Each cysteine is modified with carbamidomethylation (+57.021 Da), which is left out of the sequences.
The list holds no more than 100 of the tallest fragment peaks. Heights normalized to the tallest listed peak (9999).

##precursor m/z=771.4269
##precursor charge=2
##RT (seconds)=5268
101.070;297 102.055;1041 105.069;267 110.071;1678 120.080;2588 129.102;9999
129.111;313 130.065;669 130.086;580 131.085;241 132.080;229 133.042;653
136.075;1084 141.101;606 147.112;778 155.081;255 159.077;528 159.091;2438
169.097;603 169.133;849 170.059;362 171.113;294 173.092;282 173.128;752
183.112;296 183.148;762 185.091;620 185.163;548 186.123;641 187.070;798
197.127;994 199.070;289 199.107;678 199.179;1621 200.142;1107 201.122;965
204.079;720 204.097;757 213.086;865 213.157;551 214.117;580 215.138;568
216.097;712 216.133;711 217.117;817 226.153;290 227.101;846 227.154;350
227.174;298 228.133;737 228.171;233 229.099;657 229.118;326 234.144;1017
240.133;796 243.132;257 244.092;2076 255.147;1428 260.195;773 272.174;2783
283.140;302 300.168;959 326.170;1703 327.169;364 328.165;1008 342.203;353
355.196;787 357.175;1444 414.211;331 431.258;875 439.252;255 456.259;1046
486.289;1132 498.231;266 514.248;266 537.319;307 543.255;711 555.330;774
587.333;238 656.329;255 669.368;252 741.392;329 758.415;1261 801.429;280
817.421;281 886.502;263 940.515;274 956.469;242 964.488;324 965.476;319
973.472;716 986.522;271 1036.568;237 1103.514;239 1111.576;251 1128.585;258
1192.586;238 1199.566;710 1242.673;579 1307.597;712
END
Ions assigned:
| m/z | ion |
|---|---|
| 204.097 | y2 +NA |
| 431.258 | y4 +KV |
| 758.415 | y7 +PMV |
| 886.502 | y8 +K |
| 1242.673 | y11 +NEL |
| 300.168 | b2 +WL |
| 414.211 | b3 +N |
| 543.255 | b4 +E |
| 656.329 | b5 +L |
| 1111.576 | b9 |
| 187.070 | y2-NH3 |
| 741.392 | y7-NH3 |
| 669.368 | y12-H2O²⁺ |
| 272.174 | a2 |
| 102.055 | imm(E) |
| 159.091 | imm(W) |
Match: WLNELKPMVKVNA, probability 99%
Monoisotopic mass: 1540.8436 Da | Explained intensity: 18% | Protein match: Protein AroA(G) (aroA, P39912) | Position in protein: 346-358 | Protein's organism: Bacillus subtilis | Stretches of unproven order: W1-L2, P7-V9, K10-V11, N12-A13

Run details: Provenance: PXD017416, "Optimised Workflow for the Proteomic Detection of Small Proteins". Sample from Bacillus subtilis subsp. subtilis str. 168. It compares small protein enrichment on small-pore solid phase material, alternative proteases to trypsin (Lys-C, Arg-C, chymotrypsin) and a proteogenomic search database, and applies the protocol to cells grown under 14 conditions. Sample details: strain: 168 trp+; material: cells (intracellular proteins); extract: Lys-C digest; method: Q Exactive, HCD. Protease: trypsin. MS/MS fragmentation: HCD.